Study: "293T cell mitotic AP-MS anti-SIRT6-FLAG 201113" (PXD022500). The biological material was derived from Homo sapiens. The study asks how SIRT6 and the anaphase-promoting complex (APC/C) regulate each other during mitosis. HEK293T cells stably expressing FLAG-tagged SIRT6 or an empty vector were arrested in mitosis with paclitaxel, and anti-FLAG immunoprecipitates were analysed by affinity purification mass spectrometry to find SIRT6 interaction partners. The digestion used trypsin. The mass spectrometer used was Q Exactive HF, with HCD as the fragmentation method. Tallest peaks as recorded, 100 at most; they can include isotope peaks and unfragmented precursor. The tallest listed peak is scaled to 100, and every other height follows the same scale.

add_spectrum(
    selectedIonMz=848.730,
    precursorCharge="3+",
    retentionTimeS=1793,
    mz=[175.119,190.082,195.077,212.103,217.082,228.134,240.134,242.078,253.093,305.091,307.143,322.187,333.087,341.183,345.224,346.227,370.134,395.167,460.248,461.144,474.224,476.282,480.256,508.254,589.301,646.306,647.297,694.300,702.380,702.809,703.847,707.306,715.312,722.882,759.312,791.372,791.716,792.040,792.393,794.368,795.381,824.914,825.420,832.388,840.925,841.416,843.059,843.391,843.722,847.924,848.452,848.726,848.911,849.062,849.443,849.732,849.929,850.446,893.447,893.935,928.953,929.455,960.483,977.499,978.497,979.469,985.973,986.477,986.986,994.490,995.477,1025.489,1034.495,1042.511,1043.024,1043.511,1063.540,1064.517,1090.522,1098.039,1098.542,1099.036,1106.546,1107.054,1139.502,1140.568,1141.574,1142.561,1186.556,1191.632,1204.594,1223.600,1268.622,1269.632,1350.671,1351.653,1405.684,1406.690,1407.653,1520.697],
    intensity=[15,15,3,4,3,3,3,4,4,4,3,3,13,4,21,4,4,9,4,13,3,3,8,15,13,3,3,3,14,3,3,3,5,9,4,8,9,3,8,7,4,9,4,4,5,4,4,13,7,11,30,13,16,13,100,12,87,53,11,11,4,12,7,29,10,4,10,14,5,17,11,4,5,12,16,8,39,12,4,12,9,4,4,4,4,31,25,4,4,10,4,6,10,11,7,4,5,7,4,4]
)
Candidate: [+57.0215]-DC[+57.0215]QLNAHKDHQYQFLEDAVR
Match confidence: 0.65
Not ruled out: D[+57.0215]C[+57.0215]QLNAHKDHQYQFLEDAVR (0.25)
Neutral mass: 2543.168 Da
Assignments (top candidate): {"175.12": "y1", "305.09": "a2", "333.09": "b2", "345.22": "y3", "346.23": "y3 isotope", "460.25": "y4", "461.14": "b3", "480.26": "y8-H2O(2+)", "589.30": "y5", "694.30": "b11-NH3(2+)", "702.38": "y6", "702.81": "b11(2+)", "759.31": "b6", "791.37": "y19(3+)", "824.91": "y13(2+)", "825.42": "y13(2+) isotope", "843.06": "precursor-NH3(3+)", "848.73": "precursor(3+)", "849.06": "precursor(3+) isotope", "893.45": "y14(2+)", "928.95": "y15(2+)", "960.48": "y8-NH3", "977.50": "y8", "978.50": "y8 isotope", "985.97": "y16(2+)", "986.48": "y16(2+) isotope", "986.99": "y16(2+) 2nd isotope", "1042.51": "y17(2+)", "1098.04": "y18-NH3(2+)", "1098.54": "y18-NH3(2+) isotope", "1099.04": "y18-NH3(2+) 2nd isotope", "1106.55": "y18(2+)", "1107.05": "y18(2+) isotope", "1139.50": "b9", "1140.57": "y9", "1141.57": "y9 isotope", "1186.56": "y19(2+)", "1268.62": "y10", "1269.63": "y10 isotope", "1405.68": "y11", "1406.69": "y11 isotope", "1520.70": "y12"}